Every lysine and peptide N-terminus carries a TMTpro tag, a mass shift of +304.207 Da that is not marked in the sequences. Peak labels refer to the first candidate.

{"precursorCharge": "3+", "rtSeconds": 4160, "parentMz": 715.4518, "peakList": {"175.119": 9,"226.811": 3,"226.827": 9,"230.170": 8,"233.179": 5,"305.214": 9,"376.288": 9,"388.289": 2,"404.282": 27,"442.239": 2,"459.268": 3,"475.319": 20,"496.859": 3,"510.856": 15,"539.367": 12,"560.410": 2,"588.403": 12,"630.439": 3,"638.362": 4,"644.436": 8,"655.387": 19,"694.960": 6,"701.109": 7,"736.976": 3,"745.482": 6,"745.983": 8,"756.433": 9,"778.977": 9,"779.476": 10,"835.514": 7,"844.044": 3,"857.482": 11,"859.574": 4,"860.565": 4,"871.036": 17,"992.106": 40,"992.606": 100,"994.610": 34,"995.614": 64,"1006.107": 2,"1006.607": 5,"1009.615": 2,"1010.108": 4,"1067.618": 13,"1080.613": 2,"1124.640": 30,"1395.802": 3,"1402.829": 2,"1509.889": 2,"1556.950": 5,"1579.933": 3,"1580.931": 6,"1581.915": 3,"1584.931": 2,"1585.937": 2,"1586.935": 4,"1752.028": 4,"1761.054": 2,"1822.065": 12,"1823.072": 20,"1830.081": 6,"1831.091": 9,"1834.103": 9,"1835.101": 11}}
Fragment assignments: 175.119 -> y1; 305.214 -> whole tag; 376.288 -> a1; 404.282 -> b1; 442.239 -> y5-NH3; 459.268 -> y5; 475.319 -> b2; 510.856 -> b4 2+; 539.367 -> b5 2+; 560.410 -> a3; 588.403 -> b3; 638.362 -> y7-NH3; 644.436 -> b7 2+; 655.387 -> y7; 694.960 -> b8 2+; 736.976 -> b9-NH3 2+; 745.482 -> b9 2+; 745.983 -> b9 2+ M+1; 756.433 -> y8; 778.977 -> y13 2+; 779.476 -> y13 2+ M+1; 835.514 -> y14 2+; 857.482 -> y9; 871.036 -> y15 2+; 1067.618 -> y11; 1124.640 -> y12; 1556.950 -> y13
Proposed sequence: VAIKGPLTTPVGGGIR, high, 99%
PTMs: only the fixed ones
Chemical formula: C85[13C]14H172N22[15N]4O25
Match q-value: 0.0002
Neutral mass: 2143.334 Da

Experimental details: Peptides were produced with trypsin as the protease. The instrument in this experiment was Orbitrap Fusion Lumos.